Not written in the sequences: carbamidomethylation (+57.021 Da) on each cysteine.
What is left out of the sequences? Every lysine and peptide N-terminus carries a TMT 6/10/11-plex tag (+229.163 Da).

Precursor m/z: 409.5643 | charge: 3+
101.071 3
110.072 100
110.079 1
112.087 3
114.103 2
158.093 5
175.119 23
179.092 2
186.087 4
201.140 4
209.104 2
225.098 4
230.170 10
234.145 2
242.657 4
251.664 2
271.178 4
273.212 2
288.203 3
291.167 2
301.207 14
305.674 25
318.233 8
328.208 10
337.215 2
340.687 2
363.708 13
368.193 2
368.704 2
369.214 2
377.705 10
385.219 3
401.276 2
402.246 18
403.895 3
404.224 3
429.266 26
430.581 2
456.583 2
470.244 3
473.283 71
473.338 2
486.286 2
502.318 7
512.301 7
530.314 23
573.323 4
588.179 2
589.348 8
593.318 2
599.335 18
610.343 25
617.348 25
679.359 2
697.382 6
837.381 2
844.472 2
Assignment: AQTSHANLR 99%
Modifications: only the fixed ones
Chemical formula: C48[13C]4H88N17[15N]O16
Mass error: -1.6 ppm
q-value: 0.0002
Measured neutral mass: 1225.671 Da
Residues whose order the peaks leave open: none
Explained peaks:
101.071 3 imm Q
110.072 100 imm H
110.079 1 unassigned
112.087 3 imm R-NH3
114.103 2 unassigned
158.093 5 y1-NH3
175.119 23 y1
179.092 2 unassigned
186.087 4 AN internal
201.140 4 unassigned
209.104 2 HA internal
225.098 4 SH internal
230.170 10 cleaved tag
234.145 2 unassigned
242.657 4 unassigned
251.664 2 unassigned
271.178 4 y2-NH3
273.212 2 a1
288.203 3 y2
291.167 2 unassigned
301.207 14 b1
305.674 25 y5²⁺
318.233 8 unassigned
328.208 10 unassigned
337.215 2 unassigned
340.687 2 unassigned
363.708 13 unassigned
368.193 2 unassigned
368.704 2 b5-H2O²⁺
369.214 2 unassigned
377.705 10 b5²⁺
385.219 3 y3-NH3
401.276 2 unassigned
402.246 18 y3
403.895 3 unassigned
404.224 3 unassigned
429.266 26 b2
430.581 2 unassigned
456.583 2 unassigned
470.244 3 b7²⁺
473.283 71 y4
473.338 2 unassigned
486.286 2 unassigned
502.318 7 a3
512.301 7 b3-H2O
530.314 23 b3
573.323 4 unassigned
588.179 2 unassigned
589.348 8 a4
593.318 2 y5-NH3
599.335 18 b4-H2O
610.343 25 y5
617.348 25 b4
679.359 2 y6-H2O
697.382 6 unassigned
837.381 2 unassigned
844.472 2 unassigned

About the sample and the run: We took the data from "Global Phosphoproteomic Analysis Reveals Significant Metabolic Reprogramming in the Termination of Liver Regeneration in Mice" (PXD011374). The biological source of the sample is Mus musculus. Sample conditions: material: liver; extract: phosphopeptides (IMAC enrichment). Cleaved with trypsin. Fragmentation: HCD; instrument: Q Exactive Plus.